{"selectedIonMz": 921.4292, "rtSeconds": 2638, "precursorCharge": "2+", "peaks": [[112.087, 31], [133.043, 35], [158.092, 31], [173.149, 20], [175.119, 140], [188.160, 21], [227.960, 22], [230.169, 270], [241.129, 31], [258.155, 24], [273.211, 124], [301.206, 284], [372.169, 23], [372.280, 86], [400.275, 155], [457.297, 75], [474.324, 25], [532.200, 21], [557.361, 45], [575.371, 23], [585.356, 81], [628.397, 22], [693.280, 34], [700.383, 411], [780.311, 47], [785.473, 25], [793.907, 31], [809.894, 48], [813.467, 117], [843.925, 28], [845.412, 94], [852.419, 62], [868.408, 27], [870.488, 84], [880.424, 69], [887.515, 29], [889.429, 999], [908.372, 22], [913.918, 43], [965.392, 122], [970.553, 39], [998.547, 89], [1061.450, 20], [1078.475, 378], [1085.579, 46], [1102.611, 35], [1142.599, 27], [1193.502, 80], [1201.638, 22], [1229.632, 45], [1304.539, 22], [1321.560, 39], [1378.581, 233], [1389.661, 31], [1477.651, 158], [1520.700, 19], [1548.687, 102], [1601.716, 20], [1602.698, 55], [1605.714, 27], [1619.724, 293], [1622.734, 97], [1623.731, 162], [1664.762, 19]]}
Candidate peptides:
* [TMT6plex]-AVGQDLGQSGSC[Carbamidomethyl]MM[Oxidation]R - 80%
* [TMT6plex]-AVGQDLGQSGSC[Carbamidomethyl]M[Oxidation]MR - 20%
These differ only in where the modification sits.
Protein match: Viking, isoform A (vkg, Q9VMV5)
Neutral mass: 1840.844 Da
What each peak is for the leading candidate:
112.087  immonium R-NH3
133.043  immonium C(cam)
158.092  y1-NH3
175.119  y1
230.169  cleaved tag
258.155  y2-CH4SO
273.211  a1
301.206  b1
372.280  a2
400.275  b2
457.297  b3
557.361  a4
585.356  b4
693.280  y12++
700.383  b5
780.311  y7-CH4SO
785.473  a6
813.467  b6
870.488  b7
889.429  p-CH4SO++
908.372  y8-CH4SO
965.392  y9-CH4SO
970.553  a8
998.547  b8
1078.475  y10-CH4SO
1085.579  b9
1142.599  b10
1193.502  y11-CH4SO
1201.638  a11
1229.632  b11
1321.560  y12-CH4SO
1378.581  y13-CH4SO
1389.661  b12
1477.651  y14-CH4SO
1520.700  b13

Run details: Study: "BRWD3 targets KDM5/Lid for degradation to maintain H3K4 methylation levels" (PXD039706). Species: Drosophila melanogaster. Experimental condition: material: embryos; time: 18-24 h after egg laying; extract: anti-HA immunoprecipitation; mixed conditions: BRWD3-HA IP and Oregon-R control IP, 3 replicates each. Proteolysis: trypsin. Acquisition: HCD on Orbitrap Fusion.